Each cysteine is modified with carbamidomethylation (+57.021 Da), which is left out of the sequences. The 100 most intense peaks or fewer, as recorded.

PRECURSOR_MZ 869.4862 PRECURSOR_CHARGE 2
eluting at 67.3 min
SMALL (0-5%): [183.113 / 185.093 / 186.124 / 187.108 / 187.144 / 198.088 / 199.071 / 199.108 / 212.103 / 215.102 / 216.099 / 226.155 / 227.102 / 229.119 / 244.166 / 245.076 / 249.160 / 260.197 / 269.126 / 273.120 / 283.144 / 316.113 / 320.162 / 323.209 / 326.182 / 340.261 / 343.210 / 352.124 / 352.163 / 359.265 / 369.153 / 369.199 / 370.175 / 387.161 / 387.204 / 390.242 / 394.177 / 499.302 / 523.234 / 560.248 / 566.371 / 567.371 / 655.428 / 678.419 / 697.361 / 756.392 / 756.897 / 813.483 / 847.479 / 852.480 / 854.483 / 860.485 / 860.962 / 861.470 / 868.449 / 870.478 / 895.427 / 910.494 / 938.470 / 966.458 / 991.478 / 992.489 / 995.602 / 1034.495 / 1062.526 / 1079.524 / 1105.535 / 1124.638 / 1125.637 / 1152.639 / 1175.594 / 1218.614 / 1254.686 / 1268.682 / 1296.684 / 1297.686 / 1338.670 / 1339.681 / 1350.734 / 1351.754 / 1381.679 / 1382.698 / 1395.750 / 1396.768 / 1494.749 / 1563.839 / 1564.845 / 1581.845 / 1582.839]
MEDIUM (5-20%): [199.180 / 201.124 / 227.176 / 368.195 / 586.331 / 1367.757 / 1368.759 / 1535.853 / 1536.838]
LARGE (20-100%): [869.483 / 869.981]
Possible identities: none found

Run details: Protease: trypsin. MS instrument: Q Exactive | fragmentation: HCD.